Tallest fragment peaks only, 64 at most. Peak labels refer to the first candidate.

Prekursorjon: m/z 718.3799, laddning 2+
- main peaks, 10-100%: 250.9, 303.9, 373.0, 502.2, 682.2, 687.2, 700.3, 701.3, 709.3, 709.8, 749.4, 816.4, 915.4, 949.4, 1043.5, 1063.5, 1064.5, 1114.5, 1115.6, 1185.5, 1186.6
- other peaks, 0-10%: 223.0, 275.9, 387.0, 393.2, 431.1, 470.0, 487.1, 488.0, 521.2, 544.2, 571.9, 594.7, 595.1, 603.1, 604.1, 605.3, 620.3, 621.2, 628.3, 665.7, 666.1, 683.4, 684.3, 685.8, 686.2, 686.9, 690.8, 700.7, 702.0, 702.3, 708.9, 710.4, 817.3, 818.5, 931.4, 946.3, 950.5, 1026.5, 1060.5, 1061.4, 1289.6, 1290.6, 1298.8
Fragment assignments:
373.0: y3
393.2: b4
487.1: y4
521.2: b5
620.3: b6
621.2: b6 13C
687.2: y6
709.3: p-H2O^2
749.4: b7
816.4: y7
817.3: y7 13C
915.4: y8
931.4: b9-H2O
949.4: b9
950.5: b9 13C
1026.5: y9-NH3
1043.5: y9
1063.5: b10
1064.5: b10 13C
1114.5: y10
1115.6: y10 13C
1185.5: y11
1186.6: y11 13C
1289.6: b12
1298.8: y12
Possible peptides:
  HLAAQVESINPEK, probability 99%
Modified residues: none
Matched intensity: 57%
Cleavages seen: 10 of 12
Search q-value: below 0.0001
Order not fixed by the main ion series: S8-I9, P11-E12

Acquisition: Organism(s): Rhizobium cf. leguminosarum. Proteolytic enzyme: trypsin. Fragmentation: CID; instrument: LTQ Orbitrap Elite. Fragment m/z values are accurate only to about 0.5.